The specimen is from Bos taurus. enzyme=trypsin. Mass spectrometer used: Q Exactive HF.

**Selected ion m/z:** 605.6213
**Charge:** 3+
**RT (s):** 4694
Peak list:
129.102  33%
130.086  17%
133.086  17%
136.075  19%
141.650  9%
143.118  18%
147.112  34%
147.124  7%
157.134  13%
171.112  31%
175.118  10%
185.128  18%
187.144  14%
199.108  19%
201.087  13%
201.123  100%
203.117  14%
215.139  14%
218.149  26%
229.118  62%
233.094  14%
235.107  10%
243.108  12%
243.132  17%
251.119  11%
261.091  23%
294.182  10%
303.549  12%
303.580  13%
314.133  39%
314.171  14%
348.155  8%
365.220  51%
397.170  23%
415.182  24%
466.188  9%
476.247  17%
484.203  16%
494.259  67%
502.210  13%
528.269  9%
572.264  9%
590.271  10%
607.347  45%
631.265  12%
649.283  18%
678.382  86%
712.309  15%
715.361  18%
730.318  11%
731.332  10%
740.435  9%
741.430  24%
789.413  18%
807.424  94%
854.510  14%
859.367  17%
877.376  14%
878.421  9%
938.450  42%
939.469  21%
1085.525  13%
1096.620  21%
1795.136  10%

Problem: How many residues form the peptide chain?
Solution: 16 residues in total.

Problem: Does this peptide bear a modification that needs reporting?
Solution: No reportable modification.

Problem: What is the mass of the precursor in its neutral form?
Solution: It is 1813.842 Da, since (m/z − 1.00728) × 3 gives that value.

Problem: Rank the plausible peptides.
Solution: VEPTDTSFMEAIEFAK
Est. probability: 0.99

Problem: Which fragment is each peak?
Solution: 147.112 y1; 218.149 y2; 365.220 y3; 494.259 y4; 607.347 y5; 678.382 y6; 807.424 y7; 938.450 y8; 1085.525 y9; 229.118 b2; 730.318 b7; 129.102 y1-H2O; 130.086 y1-NH3; 476.247 y4-H2O; 789.413 y7-H2O; 712.309 b7-H2O; 859.367 b8-H2O; 201.123 a2; 157.134 int(AI-CO); 171.112 int(PT-CO); 185.128 int(AI); 199.108 int(PT); 201.087 int(EA); 215.139 int(IE-CO); 233.094 int(ME-CO); 235.107 int(SF); 243.132 int(IE); 261.091 int(ME); 314.133 int(PTD); 314.171 int(EAI); 348.155 int(EFA); 415.182 int(PTDT); 502.210 int(PTDTS); 649.283 int(PTDTSF)

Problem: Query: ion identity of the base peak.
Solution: The ion a2 gives the peak at m/z 201.123; it corresponds to the first 2 residues (VE), charge 1+, minus CO.